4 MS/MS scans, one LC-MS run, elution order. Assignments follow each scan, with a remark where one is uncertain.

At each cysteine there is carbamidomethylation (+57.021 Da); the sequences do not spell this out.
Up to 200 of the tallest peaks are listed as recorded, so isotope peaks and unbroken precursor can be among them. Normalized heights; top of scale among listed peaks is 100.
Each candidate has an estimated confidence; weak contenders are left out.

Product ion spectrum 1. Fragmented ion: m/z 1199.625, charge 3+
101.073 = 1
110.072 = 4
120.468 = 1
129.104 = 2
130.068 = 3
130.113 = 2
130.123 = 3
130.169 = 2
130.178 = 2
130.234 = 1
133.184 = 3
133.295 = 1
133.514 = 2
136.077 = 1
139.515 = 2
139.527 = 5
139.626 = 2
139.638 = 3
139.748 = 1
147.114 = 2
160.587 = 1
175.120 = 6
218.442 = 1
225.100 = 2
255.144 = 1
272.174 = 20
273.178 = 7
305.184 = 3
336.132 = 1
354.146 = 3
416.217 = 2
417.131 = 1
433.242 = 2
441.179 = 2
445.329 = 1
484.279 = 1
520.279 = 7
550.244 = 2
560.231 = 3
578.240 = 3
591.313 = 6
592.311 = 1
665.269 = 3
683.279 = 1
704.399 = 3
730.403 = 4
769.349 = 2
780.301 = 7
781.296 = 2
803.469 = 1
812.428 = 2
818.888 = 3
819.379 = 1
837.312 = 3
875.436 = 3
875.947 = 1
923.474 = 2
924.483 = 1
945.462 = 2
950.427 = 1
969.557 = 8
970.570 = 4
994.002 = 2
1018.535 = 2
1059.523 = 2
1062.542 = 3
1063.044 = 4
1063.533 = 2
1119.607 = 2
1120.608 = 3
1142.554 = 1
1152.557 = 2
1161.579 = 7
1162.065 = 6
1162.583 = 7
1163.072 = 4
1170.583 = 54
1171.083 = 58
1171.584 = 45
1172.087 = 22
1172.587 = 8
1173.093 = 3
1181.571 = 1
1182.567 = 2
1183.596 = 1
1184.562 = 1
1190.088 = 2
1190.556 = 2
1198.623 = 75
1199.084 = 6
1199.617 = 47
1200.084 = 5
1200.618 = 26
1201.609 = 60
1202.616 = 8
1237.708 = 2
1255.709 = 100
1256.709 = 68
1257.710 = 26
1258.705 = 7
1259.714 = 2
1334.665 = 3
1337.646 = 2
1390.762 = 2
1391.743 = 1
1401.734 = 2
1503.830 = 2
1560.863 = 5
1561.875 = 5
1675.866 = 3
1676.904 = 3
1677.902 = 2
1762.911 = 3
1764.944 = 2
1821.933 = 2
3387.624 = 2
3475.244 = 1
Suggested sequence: no confident match

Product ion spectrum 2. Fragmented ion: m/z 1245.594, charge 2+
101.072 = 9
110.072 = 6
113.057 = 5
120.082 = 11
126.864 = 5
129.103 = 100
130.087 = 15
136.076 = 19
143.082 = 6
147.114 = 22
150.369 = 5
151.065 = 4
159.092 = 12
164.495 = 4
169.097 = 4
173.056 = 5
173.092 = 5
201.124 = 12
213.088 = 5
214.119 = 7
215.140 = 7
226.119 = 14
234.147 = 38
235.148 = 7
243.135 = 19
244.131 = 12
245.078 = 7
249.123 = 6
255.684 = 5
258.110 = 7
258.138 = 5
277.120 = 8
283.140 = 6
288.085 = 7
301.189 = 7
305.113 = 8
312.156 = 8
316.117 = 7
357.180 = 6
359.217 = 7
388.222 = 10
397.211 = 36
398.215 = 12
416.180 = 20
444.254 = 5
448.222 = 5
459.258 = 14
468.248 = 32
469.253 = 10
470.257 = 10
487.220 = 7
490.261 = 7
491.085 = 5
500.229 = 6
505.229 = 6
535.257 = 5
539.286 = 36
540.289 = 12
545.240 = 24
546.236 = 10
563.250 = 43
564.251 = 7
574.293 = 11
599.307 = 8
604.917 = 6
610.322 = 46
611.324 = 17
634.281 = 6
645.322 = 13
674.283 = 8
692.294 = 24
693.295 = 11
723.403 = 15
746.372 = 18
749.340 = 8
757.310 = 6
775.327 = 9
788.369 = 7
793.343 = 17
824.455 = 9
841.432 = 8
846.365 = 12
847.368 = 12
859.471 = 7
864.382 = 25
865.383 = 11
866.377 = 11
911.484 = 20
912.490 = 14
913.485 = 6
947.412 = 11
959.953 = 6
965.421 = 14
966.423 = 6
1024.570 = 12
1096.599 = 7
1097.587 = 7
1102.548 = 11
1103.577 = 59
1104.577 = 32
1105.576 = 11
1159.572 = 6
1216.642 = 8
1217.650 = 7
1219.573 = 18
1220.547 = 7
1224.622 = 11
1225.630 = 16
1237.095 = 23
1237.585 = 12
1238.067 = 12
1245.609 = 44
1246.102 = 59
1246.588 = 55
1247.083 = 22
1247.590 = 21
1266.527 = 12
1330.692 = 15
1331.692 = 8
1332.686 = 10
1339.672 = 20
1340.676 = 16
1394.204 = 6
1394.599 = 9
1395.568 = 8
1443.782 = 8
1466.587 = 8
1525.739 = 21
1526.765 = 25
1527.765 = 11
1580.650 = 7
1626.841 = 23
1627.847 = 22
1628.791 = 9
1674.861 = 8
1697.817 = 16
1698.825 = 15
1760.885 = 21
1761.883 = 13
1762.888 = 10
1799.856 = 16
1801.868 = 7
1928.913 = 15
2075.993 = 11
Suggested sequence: no reliable match

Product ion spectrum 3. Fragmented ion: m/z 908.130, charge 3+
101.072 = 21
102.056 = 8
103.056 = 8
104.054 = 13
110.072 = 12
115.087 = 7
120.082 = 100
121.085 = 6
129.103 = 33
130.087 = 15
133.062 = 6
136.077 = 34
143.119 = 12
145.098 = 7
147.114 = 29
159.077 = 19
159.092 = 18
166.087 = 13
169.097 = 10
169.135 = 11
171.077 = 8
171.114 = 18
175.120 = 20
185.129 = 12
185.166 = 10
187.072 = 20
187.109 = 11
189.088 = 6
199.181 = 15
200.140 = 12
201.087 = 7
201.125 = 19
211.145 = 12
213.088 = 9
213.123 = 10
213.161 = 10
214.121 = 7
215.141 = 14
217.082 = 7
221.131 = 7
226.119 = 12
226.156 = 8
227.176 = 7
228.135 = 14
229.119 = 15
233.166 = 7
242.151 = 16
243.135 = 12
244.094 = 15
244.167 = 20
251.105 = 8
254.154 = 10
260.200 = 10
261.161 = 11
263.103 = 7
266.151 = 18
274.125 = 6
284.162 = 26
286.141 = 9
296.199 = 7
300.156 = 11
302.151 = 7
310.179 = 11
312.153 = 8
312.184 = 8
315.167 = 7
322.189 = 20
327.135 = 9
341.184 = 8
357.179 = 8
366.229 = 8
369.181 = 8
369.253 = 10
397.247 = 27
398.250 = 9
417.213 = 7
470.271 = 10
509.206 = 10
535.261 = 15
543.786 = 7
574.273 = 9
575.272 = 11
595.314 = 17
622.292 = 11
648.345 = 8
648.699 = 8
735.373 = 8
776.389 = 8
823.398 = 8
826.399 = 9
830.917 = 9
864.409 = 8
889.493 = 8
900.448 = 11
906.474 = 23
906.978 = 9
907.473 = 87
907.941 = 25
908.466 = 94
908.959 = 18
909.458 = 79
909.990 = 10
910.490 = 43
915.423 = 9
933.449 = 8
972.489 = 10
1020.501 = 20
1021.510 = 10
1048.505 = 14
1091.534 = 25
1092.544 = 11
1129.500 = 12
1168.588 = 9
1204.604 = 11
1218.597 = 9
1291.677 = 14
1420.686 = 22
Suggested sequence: no confident match

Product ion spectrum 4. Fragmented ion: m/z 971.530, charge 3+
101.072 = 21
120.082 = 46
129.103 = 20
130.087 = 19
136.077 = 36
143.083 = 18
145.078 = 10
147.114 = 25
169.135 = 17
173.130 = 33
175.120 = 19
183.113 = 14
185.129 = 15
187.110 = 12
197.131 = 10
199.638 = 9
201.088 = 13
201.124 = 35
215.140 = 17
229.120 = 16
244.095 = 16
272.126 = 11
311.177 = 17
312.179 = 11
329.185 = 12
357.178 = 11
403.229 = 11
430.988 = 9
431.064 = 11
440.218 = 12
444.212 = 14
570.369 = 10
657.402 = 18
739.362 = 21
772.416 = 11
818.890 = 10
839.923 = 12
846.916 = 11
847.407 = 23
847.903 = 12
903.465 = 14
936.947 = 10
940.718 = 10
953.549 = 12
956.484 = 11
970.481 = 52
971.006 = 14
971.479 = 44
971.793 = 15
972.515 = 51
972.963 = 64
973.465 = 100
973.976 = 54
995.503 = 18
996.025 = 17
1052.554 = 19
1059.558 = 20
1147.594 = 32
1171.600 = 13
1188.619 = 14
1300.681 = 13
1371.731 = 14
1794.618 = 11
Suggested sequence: unassigned

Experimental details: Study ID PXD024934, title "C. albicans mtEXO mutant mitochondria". Source species: Candida albicans. The study examines how loss of the main mitochondrial RNA-degrading complex (mtEXO) changes the mitochondrial proteome of Candida albicans. Proteins from mitochondria isolated from mutant and control strains were compared by LC-MS/MS. Recorded for this sample: material: isolated mitochondria; extract: FASP trypsin digest. Protease: trypsin. Fragmentation by HCD; spectra measured on LTQ Orbitrap Elite.